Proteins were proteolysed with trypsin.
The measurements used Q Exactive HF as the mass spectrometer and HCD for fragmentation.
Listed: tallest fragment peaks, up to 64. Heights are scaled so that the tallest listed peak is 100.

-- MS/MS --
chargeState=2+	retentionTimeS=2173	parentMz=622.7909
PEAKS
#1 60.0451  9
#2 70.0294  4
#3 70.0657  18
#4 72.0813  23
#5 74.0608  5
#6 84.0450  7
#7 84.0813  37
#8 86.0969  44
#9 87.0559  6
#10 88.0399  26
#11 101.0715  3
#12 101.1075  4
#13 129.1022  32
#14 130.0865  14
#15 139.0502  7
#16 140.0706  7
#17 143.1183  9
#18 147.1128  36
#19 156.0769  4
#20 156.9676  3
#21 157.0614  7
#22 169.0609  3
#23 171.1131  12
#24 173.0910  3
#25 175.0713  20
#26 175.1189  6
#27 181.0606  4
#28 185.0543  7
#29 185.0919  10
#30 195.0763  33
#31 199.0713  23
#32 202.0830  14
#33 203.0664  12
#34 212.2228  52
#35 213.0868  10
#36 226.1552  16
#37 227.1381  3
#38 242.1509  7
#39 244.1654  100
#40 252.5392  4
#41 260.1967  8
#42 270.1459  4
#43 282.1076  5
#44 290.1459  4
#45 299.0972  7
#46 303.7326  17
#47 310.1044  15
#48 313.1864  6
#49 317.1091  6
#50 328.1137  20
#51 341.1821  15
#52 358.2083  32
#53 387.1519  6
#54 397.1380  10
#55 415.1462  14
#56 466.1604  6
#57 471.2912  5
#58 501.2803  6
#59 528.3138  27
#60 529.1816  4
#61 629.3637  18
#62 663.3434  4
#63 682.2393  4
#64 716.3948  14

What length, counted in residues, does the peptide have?
Peptide length = 12 residues.

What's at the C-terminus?
Residue: lysine (K).

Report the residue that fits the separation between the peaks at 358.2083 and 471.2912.
It works out to 113.0829, which fits leucine or isoleucine (L/I) (residue mass 113.0841).

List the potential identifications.
(-17.03)-QTDSNSTGLNPK
Conf.: firm
Other candidates: nothing close

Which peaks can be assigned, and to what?
y2 244.1654
Imm-L/I 86.0969
Imm-K-NH3 84.0813
y1 147.1128
b2-H2O 195.0763
y3 358.2083
y1-H2O 129.1022
y5 528.3138
Imm-D 88.0399
int. DS-CO 175.0713
b3 328.1137
y6 629.3637
Imm-P 70.0657
y2-H2O 226.1552
y3-NH3 341.1821
b3-H2O 310.1044
b4 415.1462
y1-NH3 130.0865
int. SN 202.0830
y7 716.3948
int. GL 171.1131
int. DS 203.0664
b2 213.0868
a2 185.0919
b4-H2O 397.1380
Imm-S 60.0451
int. GL-CO 143.1183
int. DS-H2O 185.0543
a1 84.0450
int. DSN-H2O 299.0972
a4 387.1519
Imm-N 87.0559
int. DSN 317.1091
y4 471.2912
Imm-T 74.0608
Imm-K 101.1075
Imm-Q 101.0715
y2-NH3 227.1381

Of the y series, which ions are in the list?
y1, y2, y3, y4, y5, y6 and y7.